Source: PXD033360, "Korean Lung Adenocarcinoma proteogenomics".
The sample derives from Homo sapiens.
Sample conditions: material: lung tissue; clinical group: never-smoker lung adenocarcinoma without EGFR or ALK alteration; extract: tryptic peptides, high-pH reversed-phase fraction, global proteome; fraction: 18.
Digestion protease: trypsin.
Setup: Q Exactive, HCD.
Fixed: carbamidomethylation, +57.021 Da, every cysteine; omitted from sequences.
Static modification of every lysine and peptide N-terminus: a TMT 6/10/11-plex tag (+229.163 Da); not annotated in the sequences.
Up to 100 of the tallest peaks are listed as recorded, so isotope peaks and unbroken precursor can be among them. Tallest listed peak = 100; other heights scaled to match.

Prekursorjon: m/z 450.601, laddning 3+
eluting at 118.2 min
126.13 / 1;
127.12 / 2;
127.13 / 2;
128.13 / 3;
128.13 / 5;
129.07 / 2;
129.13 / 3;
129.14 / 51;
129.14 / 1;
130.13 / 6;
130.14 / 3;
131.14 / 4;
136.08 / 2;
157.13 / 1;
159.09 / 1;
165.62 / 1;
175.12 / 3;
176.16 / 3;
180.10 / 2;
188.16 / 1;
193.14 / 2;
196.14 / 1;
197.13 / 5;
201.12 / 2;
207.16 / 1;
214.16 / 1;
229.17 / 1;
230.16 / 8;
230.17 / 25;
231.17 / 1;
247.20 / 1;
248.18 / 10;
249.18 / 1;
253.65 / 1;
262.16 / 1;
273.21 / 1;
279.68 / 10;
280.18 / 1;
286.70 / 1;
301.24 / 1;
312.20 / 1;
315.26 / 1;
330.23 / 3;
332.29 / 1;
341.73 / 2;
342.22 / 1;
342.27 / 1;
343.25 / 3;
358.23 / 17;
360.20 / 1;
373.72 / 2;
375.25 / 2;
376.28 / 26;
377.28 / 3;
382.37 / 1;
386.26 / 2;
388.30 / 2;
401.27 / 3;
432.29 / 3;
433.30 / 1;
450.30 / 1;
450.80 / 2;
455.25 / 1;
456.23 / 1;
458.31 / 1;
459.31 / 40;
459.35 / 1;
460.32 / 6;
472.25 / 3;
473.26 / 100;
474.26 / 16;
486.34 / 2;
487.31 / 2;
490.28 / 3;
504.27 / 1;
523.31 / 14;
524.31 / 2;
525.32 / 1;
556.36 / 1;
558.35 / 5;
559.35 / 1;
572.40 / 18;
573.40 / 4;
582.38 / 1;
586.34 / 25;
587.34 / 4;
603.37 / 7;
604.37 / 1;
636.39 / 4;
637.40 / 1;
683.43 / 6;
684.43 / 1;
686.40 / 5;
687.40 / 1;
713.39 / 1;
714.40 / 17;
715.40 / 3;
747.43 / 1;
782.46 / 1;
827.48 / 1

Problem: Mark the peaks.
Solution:
* 376.28 = y1
* 523.31 = y2
* 262.16 = y2++
* 636.39 = y3
* 358.23 = b1
* 473.26 = b2
* 586.34 = b3
* 714.40 = b4
* 827.48 = b5
* 459.31 = y2-CH4SO
* 230.16 = y2-CH4SO++
* 253.65 = y2-NH3++
* 572.40 = y3-CH4SO
* 747.43 = y4-NH3
* 455.25 = b2-H2O
* 456.23 = b2-NH3
* 330.23 = a1
* 558.35 = a3
* 686.40 = a4
* 230.17 = cleaved tag
* 126.13 = reporter ion
* 127.12 = reporter ion
* 127.13 = reporter ion
* 128.13 = reporter ion
* 128.13 = reporter ion
* 129.13 = reporter ion
* 129.14 = reporter ion
* 129.14 = reporter ion
* 130.13 = reporter ion
* 130.14 = reporter ion
* 131.14 = reporter ion
* 231.17 = cleaved tag 13C
* 377.28 = y1 13C
* 460.32 = y2-CH4SO 13C
* 474.26 = b2 13C
* 524.31 = y2 13C
* 525.32 = y2 13C2
* 559.35 = a3 13C
* 573.40 = y3-CH4SO 13C
* 587.34 = b3 13C
* 637.40 = y3 13C
* 687.40 = a4 13C
* 715.40 = b4 13C

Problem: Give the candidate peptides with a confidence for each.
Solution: QDIQIM[+15.9949]K (99%)

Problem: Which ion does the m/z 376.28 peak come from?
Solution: Ion: y1. m/z: 376.28. Corresponds to the last residue (K), charge 1+.